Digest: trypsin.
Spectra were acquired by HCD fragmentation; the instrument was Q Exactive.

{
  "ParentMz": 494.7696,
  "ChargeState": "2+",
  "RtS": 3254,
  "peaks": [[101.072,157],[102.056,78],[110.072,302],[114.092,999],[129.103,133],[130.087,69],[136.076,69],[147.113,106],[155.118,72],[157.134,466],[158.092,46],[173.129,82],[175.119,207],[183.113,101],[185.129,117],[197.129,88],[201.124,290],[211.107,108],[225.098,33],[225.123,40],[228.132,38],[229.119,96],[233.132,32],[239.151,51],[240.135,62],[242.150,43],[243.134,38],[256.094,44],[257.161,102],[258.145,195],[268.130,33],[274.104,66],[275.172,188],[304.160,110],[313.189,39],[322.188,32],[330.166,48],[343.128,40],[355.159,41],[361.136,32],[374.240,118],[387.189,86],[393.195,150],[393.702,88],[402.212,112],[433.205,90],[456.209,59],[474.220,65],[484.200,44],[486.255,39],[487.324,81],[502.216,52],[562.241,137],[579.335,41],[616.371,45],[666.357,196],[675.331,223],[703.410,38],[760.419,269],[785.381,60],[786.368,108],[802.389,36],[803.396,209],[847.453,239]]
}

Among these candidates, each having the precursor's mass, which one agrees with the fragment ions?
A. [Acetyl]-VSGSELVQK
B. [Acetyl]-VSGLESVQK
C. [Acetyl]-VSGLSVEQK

Answer: A
Matched b and y ions by option: 9 for A, 7 for B and 7 for C.

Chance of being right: 0.90
Ion assignments:
| m/z | ion |
|---|---|
| 114.092 | a1+ |
| 201.124 | a2+ |
| 760.419 | y7+ |
| 847.453 | y8+ |
| 258.145 | a3+ |
| 275.172 | y2+ |
| 101.072 | immonium Q |
| 129.103 | y1-H2O+ |
| 374.240 | y3+ |
| 211.107 | b2-H2O+ |
| 147.113 | y1+ |
| 257.161 | y2-H2O+ |
| 229.119 | b2+ |
| 387.189 | internal GSEL |
| 487.324 | y4+ |
| 102.056 | immonium E |
| 130.087 | y1-NH3+ |
| 274.104 | internal GSE |
| 474.220 | a5+ |
| 502.216 | b5+ |
| 330.166 | internal SEL |
| 616.371 | y5+ |
| 256.094 | internal GSE-H2O |
| 484.200 | b5-H2O+ |
| 355.159 | b4-H2O+ |
| 225.123 | internal EL-H2O |
| 486.255 | precursor-NH3++ |
| 243.134 | internal EL |
| 268.130 | b3-H2O+ |
| 361.136 | internal SGSE |